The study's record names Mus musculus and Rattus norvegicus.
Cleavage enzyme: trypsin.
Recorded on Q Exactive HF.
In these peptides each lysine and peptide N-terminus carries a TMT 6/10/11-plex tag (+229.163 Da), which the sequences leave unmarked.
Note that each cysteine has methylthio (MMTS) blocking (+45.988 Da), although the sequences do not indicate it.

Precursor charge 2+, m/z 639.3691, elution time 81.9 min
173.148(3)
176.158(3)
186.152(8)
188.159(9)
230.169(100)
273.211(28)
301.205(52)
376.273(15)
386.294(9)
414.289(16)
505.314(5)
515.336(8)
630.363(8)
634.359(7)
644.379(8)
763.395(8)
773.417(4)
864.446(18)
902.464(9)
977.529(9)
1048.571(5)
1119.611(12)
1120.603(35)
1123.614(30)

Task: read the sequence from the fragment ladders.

The neutral mass is 1276.724 Da for the 2+ precursor at m/z 639.3691.

Stepping through the y ions from the C-terminus, beginning from water plus a proton (19.018):
y1 376.273: +357.255 = K(+229.16)
y2 505.314: +129.041 = E
y3 634.359: +129.045 = E
y4 763.395: +129.036 = E
y5 864.446: +101.051 = T
y6 977.529: +113.083 = L/I
Beyond the last y ion, up to the whole peptide (MH+): 300.20 = A with the terminal +229.16

b-ion series, N-terminus onward, starting at 1.007 (a proton):
b1 301.205: +300.198 = A with the terminal +229.16
b2 414.289: +113.084 = L/I
b3 515.336: +101.047 = T
b4 644.379: +129.043 = E
b5 773.417: +129.038 = E
b6 902.464: +129.047 = E
MH+ minus water minus the last b ion: 357.26 = K(+229.16)

The matching peptide is AITEEEK; 1276.728 Da is its calculated mass. Note that the steps do not separate L from I.

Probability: 99%
Peak annotations:
230.169,tag ion
273.211,a1
301.205,b1
376.273,y1
386.294,a2
414.289,b2
505.314,y2
515.336,b3
630.363,precursor-18(2+)
634.359,y3
644.379,b4
763.395,y4
773.417,b5
864.446,y5
902.464,b6
977.529,y6